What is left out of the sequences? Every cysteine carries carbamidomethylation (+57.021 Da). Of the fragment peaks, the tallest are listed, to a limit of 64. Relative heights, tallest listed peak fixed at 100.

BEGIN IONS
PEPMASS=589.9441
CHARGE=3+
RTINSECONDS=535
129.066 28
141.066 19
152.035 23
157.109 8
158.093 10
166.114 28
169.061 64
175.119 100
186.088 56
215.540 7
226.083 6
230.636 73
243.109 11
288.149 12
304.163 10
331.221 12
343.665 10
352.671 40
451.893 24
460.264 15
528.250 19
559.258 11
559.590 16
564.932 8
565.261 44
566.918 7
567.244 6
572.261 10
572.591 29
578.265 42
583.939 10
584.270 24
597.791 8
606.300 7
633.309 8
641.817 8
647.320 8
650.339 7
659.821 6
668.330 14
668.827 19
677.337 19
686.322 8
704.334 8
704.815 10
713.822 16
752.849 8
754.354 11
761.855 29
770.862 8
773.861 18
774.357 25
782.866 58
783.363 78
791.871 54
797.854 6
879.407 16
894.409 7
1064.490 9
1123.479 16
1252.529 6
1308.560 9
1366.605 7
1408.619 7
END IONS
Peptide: GQGGDAAHRVDEDERR (99%)
Modified residues: none
Molecular formula: C68H110N28O28
Bond coverage: 10 of 15
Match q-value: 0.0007
Protein: Trigger factor (tig, A0A0S4KS71)
Taxon: Candidatus Nitrospira
Assignments: y1-18 at 157.109, a2 at 158.093, y2^2 at 166.114, b2-17 at 169.061, y1 at 175.119, b2 at 186.088, b3-17 at 226.083, y3^2 at 230.636, b3 at 243.109, y4^2 at 288.149, y2 at 331.221, y5-18^2 at 343.665, y5^2 at 352.671, y3 at 460.264, y14^3 at 528.250, precursor-18^3 at 583.939, precursor-17^3 at 584.270, y9-17^2 at 597.791, y9^2 at 606.300, y10-17^2 at 633.309, y10^2 at 641.817, y11-18^2 at 668.330, y11-17^2 at 668.827, y11^2 at 677.337, y5-18 at 686.322, y5 at 704.334, y13-18^2 at 754.354, y14-18^2 at 782.866, y14-17^2 at 783.363, y14^2 at 791.871, b11 at 1064.490, b13 at 1308.560

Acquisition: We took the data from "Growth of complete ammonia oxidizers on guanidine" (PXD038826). Source organism: Candidatus Nitrospira inopinata. Enzyme: trypsin. Setup: Q Exactive HF, HCD.